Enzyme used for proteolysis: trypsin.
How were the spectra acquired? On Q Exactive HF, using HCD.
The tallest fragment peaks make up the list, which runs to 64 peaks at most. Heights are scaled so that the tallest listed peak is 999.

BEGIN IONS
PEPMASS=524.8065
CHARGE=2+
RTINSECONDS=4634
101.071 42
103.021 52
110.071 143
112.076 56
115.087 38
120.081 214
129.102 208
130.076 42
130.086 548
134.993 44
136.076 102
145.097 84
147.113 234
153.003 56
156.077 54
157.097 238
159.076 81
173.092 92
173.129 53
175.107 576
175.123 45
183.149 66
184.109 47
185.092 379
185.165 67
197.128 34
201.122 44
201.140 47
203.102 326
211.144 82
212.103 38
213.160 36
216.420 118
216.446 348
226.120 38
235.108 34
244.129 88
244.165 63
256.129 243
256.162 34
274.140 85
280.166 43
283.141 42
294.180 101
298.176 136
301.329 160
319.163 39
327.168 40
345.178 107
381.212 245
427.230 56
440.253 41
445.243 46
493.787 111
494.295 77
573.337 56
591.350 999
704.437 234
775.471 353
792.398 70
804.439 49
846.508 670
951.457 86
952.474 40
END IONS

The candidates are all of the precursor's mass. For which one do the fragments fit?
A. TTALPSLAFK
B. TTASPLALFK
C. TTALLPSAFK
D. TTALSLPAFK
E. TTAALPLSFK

TTAALPLSFK (E).

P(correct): 99%
Ions assigned:
  147.11 y1 +K
  294.18 y2 +F
  381.21 y3 +S
  494.30 y4 +L
  591.35 y5 +P
  704.44 y6 +L
  775.47 y7 +A
  846.51 y8 +A
  203.10 b2 +TT
  274.14 b3 +A
  345.18 b4 +A
  129.10 y1-H2O
  130.09 y1-NH3
  573.34 y5-H2O
  185.09 b2-H2O
  256.13 b3-H2O
  327.17 b4-H2O
  440.25 b5-H2O
  175.11 a2
  145.10 internal TA-CO
  173.09 internal TA
  173.13 internal LS-CO
  183.15 internal LP-CO
  201.12 internal LS
  211.14 internal LP
  226.12 internal TAA-H2O
  235.11 internal SF
  244.13 internal TAA
  280.17 internal PLS-H2O
  298.18 internal PLS
  445.24 internal PLSF
  120.08 Imm-F